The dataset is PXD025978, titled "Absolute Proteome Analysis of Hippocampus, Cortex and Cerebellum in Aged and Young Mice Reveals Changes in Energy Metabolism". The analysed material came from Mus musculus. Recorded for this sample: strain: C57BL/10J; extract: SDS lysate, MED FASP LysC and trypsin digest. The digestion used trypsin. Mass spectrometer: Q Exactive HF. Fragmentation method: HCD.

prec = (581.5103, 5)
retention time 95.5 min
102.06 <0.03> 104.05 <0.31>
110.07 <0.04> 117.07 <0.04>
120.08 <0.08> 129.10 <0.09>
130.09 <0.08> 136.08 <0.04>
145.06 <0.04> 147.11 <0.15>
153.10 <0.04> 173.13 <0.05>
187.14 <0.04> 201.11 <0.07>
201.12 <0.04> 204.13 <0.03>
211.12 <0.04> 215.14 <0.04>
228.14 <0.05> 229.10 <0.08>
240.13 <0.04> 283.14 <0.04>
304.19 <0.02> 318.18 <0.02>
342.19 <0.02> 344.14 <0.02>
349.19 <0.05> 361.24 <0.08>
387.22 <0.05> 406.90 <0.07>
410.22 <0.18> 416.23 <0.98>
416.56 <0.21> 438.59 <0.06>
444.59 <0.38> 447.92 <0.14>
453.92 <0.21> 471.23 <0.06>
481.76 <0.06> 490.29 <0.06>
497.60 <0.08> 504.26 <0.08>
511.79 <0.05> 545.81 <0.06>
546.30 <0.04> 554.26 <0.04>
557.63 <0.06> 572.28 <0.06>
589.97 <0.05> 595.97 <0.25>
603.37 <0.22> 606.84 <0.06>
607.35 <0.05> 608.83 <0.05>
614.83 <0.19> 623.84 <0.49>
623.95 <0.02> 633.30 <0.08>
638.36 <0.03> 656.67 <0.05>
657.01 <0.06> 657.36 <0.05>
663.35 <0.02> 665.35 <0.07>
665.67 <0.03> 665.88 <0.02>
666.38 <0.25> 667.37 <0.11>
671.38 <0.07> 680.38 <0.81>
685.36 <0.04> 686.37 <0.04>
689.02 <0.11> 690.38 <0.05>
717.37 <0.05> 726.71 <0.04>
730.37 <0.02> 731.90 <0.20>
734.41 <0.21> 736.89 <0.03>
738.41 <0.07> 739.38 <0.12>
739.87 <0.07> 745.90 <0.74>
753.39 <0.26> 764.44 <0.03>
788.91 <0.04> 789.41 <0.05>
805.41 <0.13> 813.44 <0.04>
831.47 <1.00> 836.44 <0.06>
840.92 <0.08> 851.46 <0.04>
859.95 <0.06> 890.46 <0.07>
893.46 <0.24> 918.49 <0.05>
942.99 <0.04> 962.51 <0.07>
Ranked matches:
1. RIFQIHTSRMTLADDVTLDDLIMAK (confidence 90%)
Bond coverage: 9 of 24
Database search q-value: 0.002
Source protein: 26S proteasome regulatory subunit 4 (Psmc1, P62192)
Residues: 363-387
Taxon: Mus musculus
Measured neutral mass: 2902.515 Da
Order not fixed by the main ion series: R1-T11, L12-D14, D20-I22, M23-A24
Matched peaks:
147.11 y1
349.19 y3
690.38 y6
805.41 y7
918.49 y8
686.37 b11(2+)
557.63 b14(3+)
893.46 b15(2+)
595.97 b15(3+)
942.99 b16(2+)
129.10 y1-18
130.09 y1-17
201.12 y2-17
104.05 imm(M)
110.07 imm(H)
120.08 imm(F)
Further peaks fit a co-eluting peptide: ARPALEDLRHSLMPMLETLK, 4+, precursor 581.07. Ions: b2 228.14, y3 361.24, y5 603.37, b6 638.36, y6 734.41, b7 753.39, y7 831.47, y8 962.51